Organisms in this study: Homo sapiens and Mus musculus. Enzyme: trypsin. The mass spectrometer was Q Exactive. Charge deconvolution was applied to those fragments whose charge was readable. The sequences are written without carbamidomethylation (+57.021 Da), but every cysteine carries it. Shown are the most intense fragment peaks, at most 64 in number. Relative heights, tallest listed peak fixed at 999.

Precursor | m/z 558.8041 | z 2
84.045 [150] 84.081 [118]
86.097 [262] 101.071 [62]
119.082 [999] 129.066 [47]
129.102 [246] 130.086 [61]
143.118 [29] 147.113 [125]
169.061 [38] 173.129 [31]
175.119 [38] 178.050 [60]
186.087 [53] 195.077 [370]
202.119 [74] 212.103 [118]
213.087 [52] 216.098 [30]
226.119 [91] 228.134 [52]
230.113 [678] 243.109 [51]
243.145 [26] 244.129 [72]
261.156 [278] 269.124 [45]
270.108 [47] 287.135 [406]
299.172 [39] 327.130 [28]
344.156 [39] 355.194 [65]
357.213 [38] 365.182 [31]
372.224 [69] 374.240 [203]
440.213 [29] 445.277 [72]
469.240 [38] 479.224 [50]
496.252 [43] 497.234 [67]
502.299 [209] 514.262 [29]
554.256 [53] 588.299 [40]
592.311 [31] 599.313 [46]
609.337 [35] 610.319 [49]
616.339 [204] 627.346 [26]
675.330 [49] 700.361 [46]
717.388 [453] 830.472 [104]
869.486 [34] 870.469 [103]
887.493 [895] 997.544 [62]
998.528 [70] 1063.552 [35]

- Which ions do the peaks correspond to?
  887.49 [y9] | 230.11 [b2] | 717.39 [y7] | 287.14 [b3] | 261.16 [y2] | 86.10 [immonium L/I] | 129.10 [y1-H2O] | 502.30 [y5] | 616.34 [y6] | 374.24 [y3] | 84.05 [immonium Q-NH3] | 147.11 [y1] | 212.10 [b2-H2O] | 84.08 [immonium K-NH3] | 830.47 [y8] | 870.47 [y9-NH3] | 202.12 [a2] | 244.13 [y2-NH3] | 445.28 [y4] | 998.53 [y10-NH3] | 101.07 [immonium Q] | 997.54 [y10-H2O] | 130.09 [y1-NH3] | 186.09 [QG internal] | 213.09 [b2-NH3] | 228.13 [LN internal] | 243.11 [NGA internal] | 129.07 [GA internal] | 270.11 [b3-NH3] | 599.31 [y6-NH3] | 700.36 [y7-NH3] | 269.12 [b3-H2O] | 299.17 [QGL internal] | 344.16 [TNGA internal] | 357.21 [y3-NH3] | 869.49 [y9-H2O] | 216.10 [TN internal] | 243.15 [y2-H2O]

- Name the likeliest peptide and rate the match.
  TQGLTNGALNK
Match confidence: 99%
Other possibilities: n/a

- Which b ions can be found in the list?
  b2 and b3.

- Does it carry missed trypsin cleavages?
  No.

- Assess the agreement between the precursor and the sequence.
  That is an error of +0.1 ppm, since the calculated m/z is 558.8040.